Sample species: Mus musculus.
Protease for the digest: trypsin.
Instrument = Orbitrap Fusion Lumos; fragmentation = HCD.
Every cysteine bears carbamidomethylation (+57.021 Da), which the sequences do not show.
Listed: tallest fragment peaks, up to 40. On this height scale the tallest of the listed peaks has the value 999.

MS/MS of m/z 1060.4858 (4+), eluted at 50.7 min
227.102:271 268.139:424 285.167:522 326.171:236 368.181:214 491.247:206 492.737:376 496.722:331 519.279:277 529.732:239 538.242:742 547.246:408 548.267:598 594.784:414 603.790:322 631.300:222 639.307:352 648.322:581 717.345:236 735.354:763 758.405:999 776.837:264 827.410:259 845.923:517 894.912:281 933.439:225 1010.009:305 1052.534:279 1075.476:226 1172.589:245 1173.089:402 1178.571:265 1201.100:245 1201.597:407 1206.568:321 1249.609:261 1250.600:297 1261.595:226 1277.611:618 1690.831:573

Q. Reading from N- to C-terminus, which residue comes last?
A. K, lysine.

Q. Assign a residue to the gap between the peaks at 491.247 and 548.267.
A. Measured gap 57.020 versus residue mass 57.021: a match to glycine (G).

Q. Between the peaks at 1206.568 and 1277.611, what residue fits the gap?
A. The spacing of 71.043 matches alanine (A), whose residue mass is 71.037.

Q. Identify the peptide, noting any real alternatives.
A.
1. QRPHESPCTLACDTSGPEVSQIPCRPQPQS(ph)PLGSQEK (prob. 0.95)

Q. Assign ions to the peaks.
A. 491.247 y4; 548.267 y5; 758.405 y7; 894.912 y15 2+; 285.167 b2; 519.279 b4; 648.322 b5; 735.354 b6; 368.181 b6 2+; 496.722 b8 2+; 547.246 b9 2+; 1206.568 b10; 603.790 b10 2+; 1277.611 b11; 639.307 b11 2+; 776.837 b13 2+; 1052.534 y10-H3PO4; 1690.831 y15-H3PO4; 845.923 y15-H3PO4 2+; 1010.009 y18-H3PO4 2+; 1172.589 y21-H3PO4 2+; 1201.100 y22-H3PO4 2+; 268.139 b2-NH3; 631.300 b5-NH3; 717.345 b6-H2O; 1075.476 b9-H2O; 538.242 b9-H2O 2+; 594.784 b10-H2O 2+; 1178.571 a10; 1249.609 a11; 227.102 int PE; 326.171 int PEV; 1173.089 y21-H3PO4 2+ 13C; 1201.597 y22-H3PO4 2+ 13C

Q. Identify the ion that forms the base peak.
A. At m/z 758.405 the ion is y7, which denotes the last 7 residues (PLGSQEK), charge 1+.

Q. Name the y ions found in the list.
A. y4, y5, y7 and y15.